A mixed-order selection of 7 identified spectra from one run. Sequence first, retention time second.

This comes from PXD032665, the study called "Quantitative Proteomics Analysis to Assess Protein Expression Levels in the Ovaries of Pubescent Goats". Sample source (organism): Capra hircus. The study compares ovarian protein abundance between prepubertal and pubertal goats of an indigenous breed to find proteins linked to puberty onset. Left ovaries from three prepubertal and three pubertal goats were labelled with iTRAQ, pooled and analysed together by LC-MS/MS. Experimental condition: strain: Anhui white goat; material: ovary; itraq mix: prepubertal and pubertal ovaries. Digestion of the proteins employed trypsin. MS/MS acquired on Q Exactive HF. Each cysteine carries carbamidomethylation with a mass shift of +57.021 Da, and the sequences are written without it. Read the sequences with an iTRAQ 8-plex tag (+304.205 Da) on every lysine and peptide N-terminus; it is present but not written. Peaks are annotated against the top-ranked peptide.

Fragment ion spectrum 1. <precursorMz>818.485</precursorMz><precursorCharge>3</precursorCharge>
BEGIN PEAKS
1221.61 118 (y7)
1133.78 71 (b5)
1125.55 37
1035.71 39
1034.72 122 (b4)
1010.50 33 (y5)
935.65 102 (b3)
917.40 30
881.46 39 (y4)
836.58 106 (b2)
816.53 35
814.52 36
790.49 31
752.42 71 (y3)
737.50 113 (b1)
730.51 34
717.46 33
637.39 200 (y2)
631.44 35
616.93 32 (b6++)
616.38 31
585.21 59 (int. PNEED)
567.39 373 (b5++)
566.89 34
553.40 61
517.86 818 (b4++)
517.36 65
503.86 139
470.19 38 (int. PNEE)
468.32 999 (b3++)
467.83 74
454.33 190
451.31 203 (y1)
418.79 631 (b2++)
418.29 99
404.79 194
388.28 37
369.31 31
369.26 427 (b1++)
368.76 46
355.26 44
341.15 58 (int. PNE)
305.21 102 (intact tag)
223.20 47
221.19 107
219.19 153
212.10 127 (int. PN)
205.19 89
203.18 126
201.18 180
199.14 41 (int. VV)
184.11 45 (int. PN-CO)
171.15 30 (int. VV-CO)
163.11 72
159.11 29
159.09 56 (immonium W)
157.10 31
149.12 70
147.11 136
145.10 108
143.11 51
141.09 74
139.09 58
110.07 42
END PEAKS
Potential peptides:
  KVVVVVPNEEDWK | 99%
RT (min): 42.5

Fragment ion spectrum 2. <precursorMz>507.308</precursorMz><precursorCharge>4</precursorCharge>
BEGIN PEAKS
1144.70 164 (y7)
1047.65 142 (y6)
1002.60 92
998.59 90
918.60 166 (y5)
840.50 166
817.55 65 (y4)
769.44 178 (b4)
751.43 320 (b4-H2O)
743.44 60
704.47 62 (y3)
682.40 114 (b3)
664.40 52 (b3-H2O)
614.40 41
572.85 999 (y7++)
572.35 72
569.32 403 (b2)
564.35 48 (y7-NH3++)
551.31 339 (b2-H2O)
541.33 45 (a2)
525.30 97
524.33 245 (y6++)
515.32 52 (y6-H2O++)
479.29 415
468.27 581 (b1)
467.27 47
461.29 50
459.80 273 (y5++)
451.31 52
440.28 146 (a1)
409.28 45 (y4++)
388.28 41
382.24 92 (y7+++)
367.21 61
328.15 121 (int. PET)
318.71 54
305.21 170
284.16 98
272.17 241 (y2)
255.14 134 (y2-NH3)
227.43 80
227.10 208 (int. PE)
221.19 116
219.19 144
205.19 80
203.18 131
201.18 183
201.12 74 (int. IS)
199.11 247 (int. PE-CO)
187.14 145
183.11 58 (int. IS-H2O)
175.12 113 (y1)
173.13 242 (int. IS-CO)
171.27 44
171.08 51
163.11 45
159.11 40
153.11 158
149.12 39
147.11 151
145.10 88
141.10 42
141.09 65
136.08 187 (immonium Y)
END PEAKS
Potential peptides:
  YTISIPETLKPR | 99%
RT (min): 43.6

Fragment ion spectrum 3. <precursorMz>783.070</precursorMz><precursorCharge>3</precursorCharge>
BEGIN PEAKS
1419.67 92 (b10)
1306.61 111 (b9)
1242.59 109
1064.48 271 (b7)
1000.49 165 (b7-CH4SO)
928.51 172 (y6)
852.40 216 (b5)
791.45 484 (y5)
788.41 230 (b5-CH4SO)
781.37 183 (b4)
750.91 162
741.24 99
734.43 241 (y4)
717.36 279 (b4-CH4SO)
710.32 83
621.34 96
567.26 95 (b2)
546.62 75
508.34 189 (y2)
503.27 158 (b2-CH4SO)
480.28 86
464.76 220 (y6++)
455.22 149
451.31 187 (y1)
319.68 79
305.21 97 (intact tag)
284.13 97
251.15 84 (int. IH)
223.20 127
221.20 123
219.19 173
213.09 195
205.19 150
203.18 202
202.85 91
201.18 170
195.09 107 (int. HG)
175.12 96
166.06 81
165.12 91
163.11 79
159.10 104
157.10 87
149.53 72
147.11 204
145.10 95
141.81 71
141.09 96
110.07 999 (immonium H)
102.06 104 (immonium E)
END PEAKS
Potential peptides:
  M(+15.99)DVDAPDIEIHGPEGK | 99%
RT (min): 36.2

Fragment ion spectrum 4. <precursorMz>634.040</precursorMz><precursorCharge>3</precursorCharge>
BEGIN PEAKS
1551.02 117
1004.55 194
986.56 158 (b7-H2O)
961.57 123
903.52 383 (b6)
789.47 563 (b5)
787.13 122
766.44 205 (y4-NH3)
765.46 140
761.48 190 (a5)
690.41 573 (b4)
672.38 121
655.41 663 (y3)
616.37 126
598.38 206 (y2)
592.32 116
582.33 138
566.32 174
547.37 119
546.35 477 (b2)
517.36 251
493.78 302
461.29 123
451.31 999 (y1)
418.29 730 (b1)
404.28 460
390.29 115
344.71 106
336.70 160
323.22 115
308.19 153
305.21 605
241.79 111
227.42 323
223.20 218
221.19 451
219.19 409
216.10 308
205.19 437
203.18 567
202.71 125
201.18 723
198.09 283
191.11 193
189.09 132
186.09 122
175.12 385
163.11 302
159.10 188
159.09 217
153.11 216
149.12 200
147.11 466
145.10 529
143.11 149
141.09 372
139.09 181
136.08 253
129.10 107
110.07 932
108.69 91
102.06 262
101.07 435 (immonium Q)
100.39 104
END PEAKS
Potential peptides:
  LQSGVNTLQGFK | 99%
RT (min): 44.1

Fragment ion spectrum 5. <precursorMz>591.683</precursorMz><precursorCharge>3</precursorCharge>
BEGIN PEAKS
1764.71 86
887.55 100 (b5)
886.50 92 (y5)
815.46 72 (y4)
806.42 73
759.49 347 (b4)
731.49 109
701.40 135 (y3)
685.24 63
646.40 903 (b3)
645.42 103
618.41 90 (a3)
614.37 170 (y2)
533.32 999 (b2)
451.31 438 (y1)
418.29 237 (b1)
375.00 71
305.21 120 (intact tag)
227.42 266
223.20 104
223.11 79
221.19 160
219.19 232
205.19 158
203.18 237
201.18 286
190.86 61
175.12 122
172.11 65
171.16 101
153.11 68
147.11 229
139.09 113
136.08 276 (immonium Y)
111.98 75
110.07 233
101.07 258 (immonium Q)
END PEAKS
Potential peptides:
  LDLLQANSYK | 99%
RT (min): 47.9

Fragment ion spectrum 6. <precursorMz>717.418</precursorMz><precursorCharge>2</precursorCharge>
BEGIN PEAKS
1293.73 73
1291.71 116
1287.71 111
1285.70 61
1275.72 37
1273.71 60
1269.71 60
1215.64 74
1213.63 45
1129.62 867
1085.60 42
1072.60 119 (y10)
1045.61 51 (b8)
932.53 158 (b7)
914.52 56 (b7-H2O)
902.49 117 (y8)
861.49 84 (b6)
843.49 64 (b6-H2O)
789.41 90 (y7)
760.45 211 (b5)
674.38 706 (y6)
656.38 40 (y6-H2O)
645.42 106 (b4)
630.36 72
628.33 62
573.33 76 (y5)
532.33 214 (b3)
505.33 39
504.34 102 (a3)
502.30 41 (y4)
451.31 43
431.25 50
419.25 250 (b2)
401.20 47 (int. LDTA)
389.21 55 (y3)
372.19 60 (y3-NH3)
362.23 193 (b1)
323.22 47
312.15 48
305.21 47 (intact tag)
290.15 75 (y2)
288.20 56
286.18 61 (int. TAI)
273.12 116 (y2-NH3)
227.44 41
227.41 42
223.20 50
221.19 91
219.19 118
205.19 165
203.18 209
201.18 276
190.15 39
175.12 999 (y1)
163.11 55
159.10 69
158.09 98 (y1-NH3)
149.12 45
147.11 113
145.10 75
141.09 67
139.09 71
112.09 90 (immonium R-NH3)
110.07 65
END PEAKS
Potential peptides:
  GGILDTAIVDR | 99%
RT (min): 43.9

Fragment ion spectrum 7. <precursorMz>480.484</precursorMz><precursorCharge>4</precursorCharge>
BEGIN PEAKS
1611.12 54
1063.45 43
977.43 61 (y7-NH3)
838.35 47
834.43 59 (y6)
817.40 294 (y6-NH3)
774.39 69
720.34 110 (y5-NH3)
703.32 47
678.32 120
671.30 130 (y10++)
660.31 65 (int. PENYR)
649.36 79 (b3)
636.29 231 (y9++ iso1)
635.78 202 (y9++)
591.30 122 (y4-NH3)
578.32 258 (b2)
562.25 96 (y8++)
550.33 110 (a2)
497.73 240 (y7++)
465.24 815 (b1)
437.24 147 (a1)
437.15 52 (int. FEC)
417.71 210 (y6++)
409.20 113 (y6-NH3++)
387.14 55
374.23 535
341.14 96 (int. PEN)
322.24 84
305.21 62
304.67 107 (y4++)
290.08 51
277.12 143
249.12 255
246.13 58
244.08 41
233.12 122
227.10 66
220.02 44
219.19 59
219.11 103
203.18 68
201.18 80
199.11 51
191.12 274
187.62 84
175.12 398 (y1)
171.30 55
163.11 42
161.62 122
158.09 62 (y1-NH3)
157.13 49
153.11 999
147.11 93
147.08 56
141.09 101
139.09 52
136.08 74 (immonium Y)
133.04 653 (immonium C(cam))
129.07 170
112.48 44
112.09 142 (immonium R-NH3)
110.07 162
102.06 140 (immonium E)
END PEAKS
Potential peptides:
  CLAFECPENYRR | 99%
RT (min): 35.5